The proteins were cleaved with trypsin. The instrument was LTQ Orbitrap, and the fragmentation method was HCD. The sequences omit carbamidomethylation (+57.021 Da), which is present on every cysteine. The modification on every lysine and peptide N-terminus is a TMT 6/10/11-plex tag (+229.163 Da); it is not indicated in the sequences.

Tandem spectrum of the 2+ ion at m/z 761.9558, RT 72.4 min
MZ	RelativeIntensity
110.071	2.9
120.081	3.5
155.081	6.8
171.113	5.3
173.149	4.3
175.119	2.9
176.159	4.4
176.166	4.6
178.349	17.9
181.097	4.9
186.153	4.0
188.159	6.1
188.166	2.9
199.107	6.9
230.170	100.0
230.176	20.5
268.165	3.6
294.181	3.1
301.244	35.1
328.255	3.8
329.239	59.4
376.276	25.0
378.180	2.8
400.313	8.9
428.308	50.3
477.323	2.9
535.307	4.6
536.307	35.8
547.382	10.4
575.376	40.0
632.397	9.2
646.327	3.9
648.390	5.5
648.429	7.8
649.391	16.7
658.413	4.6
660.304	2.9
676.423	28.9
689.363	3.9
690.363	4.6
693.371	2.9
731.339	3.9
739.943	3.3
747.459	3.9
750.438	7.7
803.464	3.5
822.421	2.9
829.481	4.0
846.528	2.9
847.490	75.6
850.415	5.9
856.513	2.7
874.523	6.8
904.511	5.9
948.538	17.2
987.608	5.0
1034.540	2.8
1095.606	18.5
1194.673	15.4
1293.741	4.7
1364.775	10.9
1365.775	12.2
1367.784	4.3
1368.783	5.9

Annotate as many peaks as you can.
tag ion (230.170), y5 (847.490), b1 (329.239), b2 (428.308), b3 (575.376), y2 (536.307), a1 (301.244), b4 (676.423), y1 (376.276), y7 (1095.606), y6 (948.538), y3 (649.391), y8 (1194.673), a3 (547.382), a2 (400.313), a4 (648.429), y4 (750.438), TP internal (199.107), b6 (874.523), TP-CO internal (171.113), b7 (987.608), TP-H2O internal (181.097), b4-H2O (658.413), y5-H2O (829.481), F immonium (120.081), a6 (846.528), b6-H2O (856.513)

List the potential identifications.
VVFTPTICK - high, 99%

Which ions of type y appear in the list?
y1, y2, y3, y4, y5, y6, y7 and y8.

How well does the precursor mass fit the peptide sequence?
theoretical_mz=761.9570; error=-1.6 ppm.